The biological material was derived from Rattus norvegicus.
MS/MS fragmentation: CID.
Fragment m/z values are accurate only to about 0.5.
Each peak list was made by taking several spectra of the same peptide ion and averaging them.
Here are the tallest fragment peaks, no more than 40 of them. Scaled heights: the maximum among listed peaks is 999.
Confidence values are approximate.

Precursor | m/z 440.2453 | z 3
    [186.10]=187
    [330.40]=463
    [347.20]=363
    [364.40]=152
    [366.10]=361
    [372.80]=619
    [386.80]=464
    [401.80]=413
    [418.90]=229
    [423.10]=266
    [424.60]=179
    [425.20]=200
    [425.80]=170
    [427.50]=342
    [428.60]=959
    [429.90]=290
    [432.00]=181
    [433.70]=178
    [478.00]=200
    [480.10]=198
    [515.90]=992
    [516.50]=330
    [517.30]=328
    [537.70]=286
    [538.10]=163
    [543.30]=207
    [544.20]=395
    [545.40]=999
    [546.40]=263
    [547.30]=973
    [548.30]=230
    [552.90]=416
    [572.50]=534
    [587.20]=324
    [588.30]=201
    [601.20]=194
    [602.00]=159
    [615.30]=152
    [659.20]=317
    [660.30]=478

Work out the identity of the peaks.
y3 +ISK = 347.20 | y5 +TV = 547.30 | y6 +I = 660.30 | b2 +GK = 186.10 | b6 = 659.20 | b7^2 +I = 386.80 | b10^2 +TVI = 543.30 | b11^2 +S = 587.20 | b6^2 or y6^2 = 330.40 | y5 M+1 = 548.30

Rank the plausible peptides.
GKSEEQITVISK, probability 0.99

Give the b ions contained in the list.
b2, b6, b7, b10 and b11.